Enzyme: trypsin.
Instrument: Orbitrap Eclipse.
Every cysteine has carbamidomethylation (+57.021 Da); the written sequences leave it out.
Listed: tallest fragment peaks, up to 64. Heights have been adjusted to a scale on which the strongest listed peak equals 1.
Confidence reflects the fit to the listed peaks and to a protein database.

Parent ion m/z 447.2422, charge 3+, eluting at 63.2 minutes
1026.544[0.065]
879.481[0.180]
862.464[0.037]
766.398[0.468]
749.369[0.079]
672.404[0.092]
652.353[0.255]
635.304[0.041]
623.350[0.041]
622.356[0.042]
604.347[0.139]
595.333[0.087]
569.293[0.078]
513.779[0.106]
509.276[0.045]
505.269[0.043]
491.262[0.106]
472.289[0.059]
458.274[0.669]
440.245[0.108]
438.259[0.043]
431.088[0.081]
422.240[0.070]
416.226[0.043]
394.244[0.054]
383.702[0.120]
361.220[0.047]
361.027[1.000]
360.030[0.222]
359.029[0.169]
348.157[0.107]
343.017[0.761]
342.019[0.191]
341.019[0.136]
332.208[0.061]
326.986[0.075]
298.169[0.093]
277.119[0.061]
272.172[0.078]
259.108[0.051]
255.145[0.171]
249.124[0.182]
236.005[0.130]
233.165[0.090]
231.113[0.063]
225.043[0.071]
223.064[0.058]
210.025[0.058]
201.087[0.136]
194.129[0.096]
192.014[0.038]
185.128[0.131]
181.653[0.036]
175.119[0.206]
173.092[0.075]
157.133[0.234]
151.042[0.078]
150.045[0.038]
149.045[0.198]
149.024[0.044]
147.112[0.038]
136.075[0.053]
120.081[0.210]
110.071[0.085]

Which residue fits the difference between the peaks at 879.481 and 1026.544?
Peak-to-peak difference 147.063; matches phenylalanine (F), residue mass 147.068.

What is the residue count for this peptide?
Residues: 12.

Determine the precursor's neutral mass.
With 1.00728 as the proton mass, (m/z − 1.00728) × 3 = 1338.705 Da.

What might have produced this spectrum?
  IAEFLNGHPSVR, probability 99%

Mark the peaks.
ion	m/z
imm(H)	110.071
imm(F)	120.081
a2	157.133
y1	175.119
b2	185.128
y5++	298.169
internal-AEF	348.157
y3	361.220
y7++	383.702
y8++	440.245
y4	458.274
y9-NH3++	505.269
y9++	513.779
y10-H2O++	569.293
y5	595.333
y6	652.353
y7-NH3	749.369
y7	766.398
y8-NH3	862.464
y8	879.481
y9	1026.544

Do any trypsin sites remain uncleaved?
Missed cleavages: none.

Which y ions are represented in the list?
y1, y3, y4, y5, y6, y7, y8 and y9.